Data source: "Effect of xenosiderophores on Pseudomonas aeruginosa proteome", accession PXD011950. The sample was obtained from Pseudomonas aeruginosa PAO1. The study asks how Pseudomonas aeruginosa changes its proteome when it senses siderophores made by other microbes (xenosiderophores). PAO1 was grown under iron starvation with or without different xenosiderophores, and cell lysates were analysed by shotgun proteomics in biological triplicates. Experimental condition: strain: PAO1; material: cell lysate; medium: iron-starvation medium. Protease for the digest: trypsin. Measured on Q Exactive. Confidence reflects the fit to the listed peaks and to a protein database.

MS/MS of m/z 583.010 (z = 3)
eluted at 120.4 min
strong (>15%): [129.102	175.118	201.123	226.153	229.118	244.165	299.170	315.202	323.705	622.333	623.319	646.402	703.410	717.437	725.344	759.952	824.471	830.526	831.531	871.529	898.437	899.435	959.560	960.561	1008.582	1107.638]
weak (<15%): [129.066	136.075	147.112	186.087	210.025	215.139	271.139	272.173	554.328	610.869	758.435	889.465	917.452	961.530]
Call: VELGQIVHLSDLKAPK
Match probability: 99%
Next best: none found
Formula: C79H135N21O23
Source protein: Large ribosomal subunit protein bL25 (rplY, Q9HVC4)
Order not fixed by the main ion series: G4-Q5, S10-K13
Peak identities: 129.102 y1-18, 147.112 y1, 186.087 internal GQ, 201.123 a2, 226.153 y2-18, 229.118 b2, 244.165 y2, 299.170 internal LGQ, 315.202 y3, 554.328 y10^2+, 610.869 y11^2+, 703.410 y13^2+, 758.435 y7, 759.952 y14^2+, 824.471 y15^2+, 871.529 y8, 1008.582 y9, 1107.638 y10